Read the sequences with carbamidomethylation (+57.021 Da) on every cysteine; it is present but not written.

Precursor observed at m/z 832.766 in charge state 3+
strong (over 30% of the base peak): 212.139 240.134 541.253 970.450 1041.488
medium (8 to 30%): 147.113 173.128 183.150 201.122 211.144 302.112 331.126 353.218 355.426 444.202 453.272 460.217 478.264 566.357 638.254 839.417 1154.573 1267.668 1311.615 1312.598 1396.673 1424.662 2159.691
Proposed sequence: LSQDWFPLLELLAMALNPHCK (prob. 90%)
Chemical formula: C115H178N28O30S2; Share of listed intensity explained: 53%; Bond coverage: 10 of 20
Labelled peaks: 147.113 is y1, 173.128 is a2, 183.150 is internal PL-CO, 201.122 is b2, 211.144 is internal PL, 302.112 is internal DW, 444.202 is b4, 541.253 is y4, 839.417 is y7, 970.450 is y8, 1041.488 is y9, 1154.573 is y10, 1267.668 is y11, 1396.673 is y12

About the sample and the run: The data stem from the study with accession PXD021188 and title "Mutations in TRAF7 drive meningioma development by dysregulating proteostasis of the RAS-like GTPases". Sample species: Homo sapiens. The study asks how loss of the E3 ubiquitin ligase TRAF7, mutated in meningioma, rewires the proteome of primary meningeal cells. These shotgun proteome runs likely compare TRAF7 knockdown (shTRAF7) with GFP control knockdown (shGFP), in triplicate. Sample conditions: material: primary meningeal cells; extract: tryptic digest, total proteome. Protein digestion was performed with trypsin. The experiment used Q Exactive HF as its mass spectrometer.